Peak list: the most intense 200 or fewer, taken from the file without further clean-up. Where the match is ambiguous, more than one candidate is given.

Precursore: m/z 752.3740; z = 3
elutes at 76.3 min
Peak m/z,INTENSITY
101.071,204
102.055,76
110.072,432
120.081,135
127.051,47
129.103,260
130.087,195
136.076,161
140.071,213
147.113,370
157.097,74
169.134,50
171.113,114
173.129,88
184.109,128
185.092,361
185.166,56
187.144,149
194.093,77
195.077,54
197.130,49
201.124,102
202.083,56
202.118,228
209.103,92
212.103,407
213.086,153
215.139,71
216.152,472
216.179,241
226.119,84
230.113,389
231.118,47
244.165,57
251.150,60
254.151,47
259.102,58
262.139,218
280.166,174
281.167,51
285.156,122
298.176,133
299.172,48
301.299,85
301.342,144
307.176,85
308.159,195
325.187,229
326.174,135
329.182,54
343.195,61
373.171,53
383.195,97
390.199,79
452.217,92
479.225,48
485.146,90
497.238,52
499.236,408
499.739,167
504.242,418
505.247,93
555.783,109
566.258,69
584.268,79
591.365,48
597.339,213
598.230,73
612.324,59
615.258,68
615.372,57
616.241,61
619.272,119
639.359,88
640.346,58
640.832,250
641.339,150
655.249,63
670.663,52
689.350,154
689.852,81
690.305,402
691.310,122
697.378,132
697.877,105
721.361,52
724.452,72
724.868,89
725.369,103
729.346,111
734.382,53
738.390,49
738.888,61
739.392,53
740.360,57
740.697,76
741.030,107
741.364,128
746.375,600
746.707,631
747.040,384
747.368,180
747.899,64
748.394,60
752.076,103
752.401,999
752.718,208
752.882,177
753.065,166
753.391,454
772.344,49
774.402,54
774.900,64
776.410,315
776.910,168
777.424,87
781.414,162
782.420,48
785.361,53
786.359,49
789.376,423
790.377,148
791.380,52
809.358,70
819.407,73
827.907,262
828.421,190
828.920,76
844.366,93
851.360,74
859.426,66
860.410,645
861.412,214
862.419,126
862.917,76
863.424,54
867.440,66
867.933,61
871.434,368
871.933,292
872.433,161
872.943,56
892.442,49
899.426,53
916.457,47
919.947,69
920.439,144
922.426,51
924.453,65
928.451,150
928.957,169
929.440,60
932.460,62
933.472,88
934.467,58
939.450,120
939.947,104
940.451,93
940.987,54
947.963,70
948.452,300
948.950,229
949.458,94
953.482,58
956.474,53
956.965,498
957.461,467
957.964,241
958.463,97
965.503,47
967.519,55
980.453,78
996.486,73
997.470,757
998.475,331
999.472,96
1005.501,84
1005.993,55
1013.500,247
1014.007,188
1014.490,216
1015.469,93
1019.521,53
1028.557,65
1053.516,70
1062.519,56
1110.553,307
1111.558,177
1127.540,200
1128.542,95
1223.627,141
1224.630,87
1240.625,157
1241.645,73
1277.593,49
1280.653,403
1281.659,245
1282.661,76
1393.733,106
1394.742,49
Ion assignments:
| m/z | ion |
|---|---|
| 101.071 | a1 |
| 110.072 | imm. H |
| 129.103 | y1-H2O |
| 130.087 | y1-NH3 |
| 147.113 | y1 |
| 171.113 | IG internal |
| 187.144 | TI-CO internal |
| 197.130 | TI-H2O internal |
| 202.083 | NS internal |
| 202.118 | a2 |
| 209.103 | HA internal |
| 212.103 | b2-H2O |
| 213.086 | b2-NH3 |
| 215.139 | TI internal |
| 230.113 | b2 |
| 231.118 | b2 isotope |
| 251.150 | IH internal |
| 259.102 | GNS internal |
| 262.139 | y2 |
| 285.156 | IGN internal |
| 325.187 | b3-H2O |
| 326.174 | b3-NH3 |
| 329.182 | GTIG internal |
| 343.195 | b3 |
| 373.171 | y3-NH3 |
| 383.195 | b4-NH3 |
| 390.199 | y3 |
| 497.238 | b5-NH3 |
| 499.236 | y9++ |
| 499.739 | y9++ isotope |
| 504.242 | y4 |
| 505.247 | y4 isotope |
| 555.783 | y10++ |
| 584.268 | b6-NH3 |
| 612.324 | y11++ |
| 619.272 | y5 |
| 640.832 | y12++ |
| 641.339 | y12++ isotope |
| 689.350 | b14-H2O++ |
| 689.852 | b14-H2O++ isotope |
| 690.305 | y6 |
| 691.310 | y6 isotope |
| 697.378 | y13++ |
| 697.877 | y13++ isotope |
| 724.868 | b15-H2O++ |
| 725.369 | b15-NH3++ |
| 738.888 | y14-H2O++ |
| 739.392 | y14-H2O++ isotope |
| 746.375 | parent-H2O+++ |
| 746.707 | parent-H2O+++ isotope |
| 747.040 | parent-H2O+++ 2nd isotope |
| 747.368 | parent-H2O+++ 3rd isotope |
| 747.899 | y14++ |
| 772.344 | y7-NH3 |
| 774.402 | b16-H2O++ |
| 774.900 | b16-NH3++ |
| 776.410 | y15++ |
| 776.910 | y15++ isotope |
| 789.376 | y7 |
| 790.377 | y7 isotope |
| 791.380 | y7 2nd isotope |
| 819.407 | y16-NH3++ |
| 827.907 | y16++ |
| 844.366 | b9-H2O |
| 860.410 | y8 |
| 861.412 | y8 isotope |
| 862.419 | y8 2nd isotope |
| 863.424 | y8 3rd isotope |
| 867.440 | b18-H2O++ |
| 871.434 | y17++ |
| 871.933 | y17++ isotope |
| 872.433 | y17++ 2nd isotope |
| 919.947 | y18-NH3++ |
| 924.453 | b19-H2O++ |
| 928.451 | y18++ |
| 928.957 | y18++ isotope |
| 933.472 | b19++ |
| 947.963 | y19-H2O++ |
| 948.452 | y19-NH3++ |
| 948.950 | y19-NH3++ isotope |
| 949.458 | y19-NH3++ 2nd isotope |
| 956.965 | y19++ |
| 957.461 | y19++ isotope |
| 957.964 | y19++ 2nd isotope |
| 958.463 | y19++ 3rd isotope |
| 980.453 | y9-NH3 |
| 997.470 | y9 |
| 998.475 | y9 isotope |
| 999.472 | y9 2nd isotope |
| 1013.500 | y20++ |
| 1014.007 | y20++ isotope |
| 1110.553 | y10 |
| 1111.558 | y10 isotope |
| 1127.540 | b12-H2O |
| 1128.542 | b12-H2O isotope |
| 1223.627 | y11 |
| 1224.630 | y11 isotope |
| 1240.625 | b13-H2O |
| 1280.653 | y12 |
| 1281.659 | y12 isotope |
| 1282.661 | y12 2nd isotope |
| 1393.733 | y13 |
| 1394.742 | y13 isotope |
Candidate: QTIGNSCGTIGLIHAVAN[Deamidated]NQDK
Reliability: high
Precursor error: -0.5 ppm | Share of listed intensity explained: 65% | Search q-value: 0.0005 | Organism: Mus musculus | Neutral mass: 2254.100 Da | Order taken from the database: Q1-T2

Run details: The sample is from Mus musculus. Experimental condition: strain: C57BL/10J; extract: SDS lysate, MED FASP LysC and trypsin digest. enzyme=trypsin. MS2 spectra: HCD, acquired on Q Exactive HF.